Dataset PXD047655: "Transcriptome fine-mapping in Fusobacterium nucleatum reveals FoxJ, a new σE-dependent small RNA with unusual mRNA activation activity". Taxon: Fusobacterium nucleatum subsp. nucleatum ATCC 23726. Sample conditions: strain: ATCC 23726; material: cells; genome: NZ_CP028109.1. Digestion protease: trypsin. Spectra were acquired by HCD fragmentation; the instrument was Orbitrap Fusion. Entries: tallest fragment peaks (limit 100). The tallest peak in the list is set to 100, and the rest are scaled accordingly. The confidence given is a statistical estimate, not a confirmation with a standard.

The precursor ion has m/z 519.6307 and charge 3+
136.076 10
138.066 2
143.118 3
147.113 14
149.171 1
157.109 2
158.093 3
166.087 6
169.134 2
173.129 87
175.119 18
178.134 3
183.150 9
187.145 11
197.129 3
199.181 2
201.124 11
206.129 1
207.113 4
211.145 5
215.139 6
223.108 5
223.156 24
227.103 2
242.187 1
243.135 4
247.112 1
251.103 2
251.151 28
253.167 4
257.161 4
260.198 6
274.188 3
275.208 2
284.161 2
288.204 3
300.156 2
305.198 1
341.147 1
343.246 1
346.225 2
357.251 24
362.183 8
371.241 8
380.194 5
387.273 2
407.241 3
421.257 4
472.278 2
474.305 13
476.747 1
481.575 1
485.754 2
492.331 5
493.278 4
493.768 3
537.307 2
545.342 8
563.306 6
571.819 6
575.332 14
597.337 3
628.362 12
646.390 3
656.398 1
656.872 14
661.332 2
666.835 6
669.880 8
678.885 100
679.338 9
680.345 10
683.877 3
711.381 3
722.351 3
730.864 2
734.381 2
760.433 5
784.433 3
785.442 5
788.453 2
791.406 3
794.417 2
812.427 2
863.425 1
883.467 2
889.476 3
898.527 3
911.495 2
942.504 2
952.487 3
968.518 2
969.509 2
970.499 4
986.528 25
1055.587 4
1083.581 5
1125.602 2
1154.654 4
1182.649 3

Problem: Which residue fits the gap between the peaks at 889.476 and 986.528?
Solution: It works out to 97.052, which fits proline (P) (residue mass 97.053).

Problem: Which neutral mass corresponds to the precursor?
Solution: The neutral mass is 1555.870 Da, from (m/z − 1.00728) × 3.

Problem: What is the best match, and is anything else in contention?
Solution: SITLRPENTASLVR (confidence 0.99)

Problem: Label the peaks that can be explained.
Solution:
ion	m/z
y1	175.12
y2	274.19
y3	387.27
y4	474.31
y5	545.34
y6	646.39
y7	760.43
y8	889.48
y9	986.53
y9 2+	493.77
y10 2+	571.82
y11 2+	628.36
y12 2+	678.89
b2	201.12
b8	911.50
b10	1083.58
y1-H2O	157.11
y1-NH3	158.09
y2-NH3	257.16
y9-H2O	968.52
y9-NH3	969.51
y10-NH3	1125.60
y10-NH3 2+	563.31
y12-H2O 2+	669.88
b3-H2O	284.16
a2	173.13
a10	1055.59
internal IT-CO	187.15
internal IT-H2O	197.13
internal IT	215.14
internal PE	227.10
internal PEN	341.15
internal TLR	371.24
Probable second peptide in the scan: HLELADPLK/2 at m/z 518.30, with y1 147.11, b2 251.15, y2 260.20, y3 357.25, b3 380.19, y4 472.28, b4 493.28, y6 656.40, b6 679.34, y7 785.44, y8 898.53